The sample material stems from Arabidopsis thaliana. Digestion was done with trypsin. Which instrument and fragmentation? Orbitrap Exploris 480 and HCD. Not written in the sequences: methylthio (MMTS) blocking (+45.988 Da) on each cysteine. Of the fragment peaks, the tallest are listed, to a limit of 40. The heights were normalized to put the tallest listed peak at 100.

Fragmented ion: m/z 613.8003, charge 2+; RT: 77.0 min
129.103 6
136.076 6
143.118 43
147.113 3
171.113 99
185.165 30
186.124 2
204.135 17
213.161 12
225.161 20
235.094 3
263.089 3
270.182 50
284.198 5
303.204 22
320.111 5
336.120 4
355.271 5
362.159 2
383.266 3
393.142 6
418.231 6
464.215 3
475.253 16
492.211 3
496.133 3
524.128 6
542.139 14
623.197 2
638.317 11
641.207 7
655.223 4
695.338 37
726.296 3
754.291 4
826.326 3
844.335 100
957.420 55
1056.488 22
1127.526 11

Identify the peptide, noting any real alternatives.
VAVICGYGDVGK, probability 99%

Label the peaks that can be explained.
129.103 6 y(1)-18
136.076 6 immonium Y
143.118 43 a(2)
147.113 3 y(1)
171.113 99 b(2)
185.165 30 VI-28 internal
186.124 2 y(2)-18
204.135 17 y(2)
213.161 12 VI internal
225.161 20 unassigned
235.094 3 IC-28 internal
263.089 3 IC internal
270.182 50 b(3)
284.198 5 AVI internal
303.204 22 y(3)
320.111 5 ICG internal
336.120 4 YGD internal
355.271 5 a(4)
362.159 2 VIC internal
383.266 3 b(4)
393.142 6 GYGD internal
418.231 6 y(4)
464.215 3 unassigned
475.253 16 y(5)
492.211 3 unassigned
496.133 3 unassigned
524.128 6 unassigned
542.139 14 unassigned
623.197 2 unassigned
638.317 11 y(6)
641.207 7 unassigned
655.223 4 unassigned
695.338 37 y(7)
726.296 3 unassigned
754.291 4 unassigned
826.326 3 y(8)-18
844.335 100 y(8)
957.420 55 y(9)
1056.488 22 y(10)
1127.526 11 y(11)

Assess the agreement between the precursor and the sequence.
The error is +2.1 ppm, given a calculated m/z of 613.7990.